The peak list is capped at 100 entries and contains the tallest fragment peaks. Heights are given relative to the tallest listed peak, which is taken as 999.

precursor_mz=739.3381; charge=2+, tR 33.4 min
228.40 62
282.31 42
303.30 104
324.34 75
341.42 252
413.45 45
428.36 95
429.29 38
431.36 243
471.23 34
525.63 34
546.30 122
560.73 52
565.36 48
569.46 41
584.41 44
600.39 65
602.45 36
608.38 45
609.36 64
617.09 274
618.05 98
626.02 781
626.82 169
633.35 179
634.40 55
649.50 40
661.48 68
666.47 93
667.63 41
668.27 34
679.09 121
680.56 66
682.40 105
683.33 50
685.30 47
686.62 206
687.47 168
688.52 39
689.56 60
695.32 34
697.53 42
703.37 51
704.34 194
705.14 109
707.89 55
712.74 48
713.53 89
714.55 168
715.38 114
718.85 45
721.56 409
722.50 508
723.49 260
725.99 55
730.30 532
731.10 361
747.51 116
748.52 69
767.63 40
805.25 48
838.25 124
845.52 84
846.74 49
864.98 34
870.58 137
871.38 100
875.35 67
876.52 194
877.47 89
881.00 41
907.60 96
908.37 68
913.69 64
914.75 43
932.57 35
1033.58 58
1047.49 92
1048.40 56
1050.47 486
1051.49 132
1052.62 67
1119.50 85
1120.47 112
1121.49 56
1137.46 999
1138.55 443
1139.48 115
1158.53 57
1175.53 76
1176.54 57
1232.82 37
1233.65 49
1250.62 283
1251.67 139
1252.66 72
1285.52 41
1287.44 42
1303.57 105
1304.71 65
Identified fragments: y(3) at 303.30, y(4) at 431.36, y(5) at 546.30, y(6) at 633.35, y(7) at 747.51, y(8) at 876.52, y(9) at 1050.47, y(10) at 1137.46, y(11) at 1250.62, y(11)++ at 626.02, y(12)++ at 682.40, b(3) at 341.42, b(4) at 428.36, b(5) at 602.45, b(7) at 845.52, b(8) at 932.57, b(9) at 1047.49, b(10) at 1175.53, b(12) at 1303.57, y(10)-H2O at 1119.50, y(10)-NH3 at 1120.47, y(11)-NH3 at 1233.65, b(3)-NH3 at 324.34, b(5)-H2O at 584.41, b(10)-NH3 at 1158.53, b(12)-H2O at 1285.52, a(6) at 703.37, prec-H2O++ at 730.30, b(4) 13C at 429.29, y(6) 13C at 634.40, y(7) 13C at 748.52, y(8) 13C at 877.47, b(9) 13C at 1048.40, y(9) 13C at 1051.49, y(10)-NH3 13C at 1121.49, y(10) 13C at 1138.55, b(10) 13C at 1176.54, y(11) 13C at 1251.67, b(12) 13C at 1304.71
Sequence: NLLSC(pam)ENSDQGAR
Confidence: 90%
Theoretical neutral mass: 1476.6627 Da | Source protein: Glutamate decarboxylase 1 (Gad1, P48318) | Position in protein: 74-86 | Neutral mass: 1476.662 Da | Stretches of unproven order: G11-A12

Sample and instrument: The specimen is from Mus musculus. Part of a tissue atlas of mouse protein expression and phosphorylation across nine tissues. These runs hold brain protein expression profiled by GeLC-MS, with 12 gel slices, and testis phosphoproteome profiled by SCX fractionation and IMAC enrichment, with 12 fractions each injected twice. Sample details: run type: fraction series; material: brain; extract: whole proteome, in-gel tryptic digest; fraction: 7. Proteins were proteolysed with trypsin. Precursors were fragmented using CID; instrument: LTQ Orbitrap. Fragment tolerance: 0.5 m/z.